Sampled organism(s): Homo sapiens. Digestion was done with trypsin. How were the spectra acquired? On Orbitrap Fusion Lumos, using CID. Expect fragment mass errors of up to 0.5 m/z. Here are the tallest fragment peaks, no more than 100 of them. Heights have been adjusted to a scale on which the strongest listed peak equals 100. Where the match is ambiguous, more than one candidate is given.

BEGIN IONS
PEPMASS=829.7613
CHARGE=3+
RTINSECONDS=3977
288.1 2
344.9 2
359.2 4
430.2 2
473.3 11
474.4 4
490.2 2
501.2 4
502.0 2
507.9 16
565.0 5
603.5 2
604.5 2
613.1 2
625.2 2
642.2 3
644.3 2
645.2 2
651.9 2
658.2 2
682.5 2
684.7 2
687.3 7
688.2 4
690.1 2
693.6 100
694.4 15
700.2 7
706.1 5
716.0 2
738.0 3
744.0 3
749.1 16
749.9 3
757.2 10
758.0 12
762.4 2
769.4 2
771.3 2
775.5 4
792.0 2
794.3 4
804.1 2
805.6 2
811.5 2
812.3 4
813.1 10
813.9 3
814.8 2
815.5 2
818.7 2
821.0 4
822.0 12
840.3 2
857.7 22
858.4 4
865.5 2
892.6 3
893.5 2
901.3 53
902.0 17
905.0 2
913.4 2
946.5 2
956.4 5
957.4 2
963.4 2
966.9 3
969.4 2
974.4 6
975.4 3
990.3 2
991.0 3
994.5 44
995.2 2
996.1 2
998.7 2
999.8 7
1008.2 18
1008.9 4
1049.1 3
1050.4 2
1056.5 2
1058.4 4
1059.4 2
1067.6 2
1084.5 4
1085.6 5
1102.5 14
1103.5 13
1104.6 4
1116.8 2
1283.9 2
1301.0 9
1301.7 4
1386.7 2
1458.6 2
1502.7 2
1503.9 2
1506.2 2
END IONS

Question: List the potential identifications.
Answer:
  SDGLQWSAEQPC(+57.02)NPSK(+229.16)PK(+229.16), probability 0.99

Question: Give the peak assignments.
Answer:
473.3,y2
474.4,y2 M+1
501.2,b5
507.9,y5²⁺
565.0,y6²⁺
687.3,b6
688.2,b6 M+1
693.6,y8²⁺
757.2,b7-NH3 or y9²⁺
813.1,y10-H2O²⁺
822.0,y10²⁺
857.7,y11²⁺
901.3,y12²⁺
956.4,b9-H2O
957.4,b9-H2O M+1
974.4,b9
975.4,b9 M+1
994.5,y13²⁺
1008.2,b16²⁺
1056.5,b17²⁺
1084.5,b10-H2O
1102.5,b10

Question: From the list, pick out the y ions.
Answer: y2, y5, y6, y8, y10, y11, y12 and y13.

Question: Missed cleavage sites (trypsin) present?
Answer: No.

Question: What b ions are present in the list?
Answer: b5, b6, b9, b10, b16 and b17.

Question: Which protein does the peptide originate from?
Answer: SPATS2-like protein (SPATS2L, Q9NUQ6), residues 174 to 191.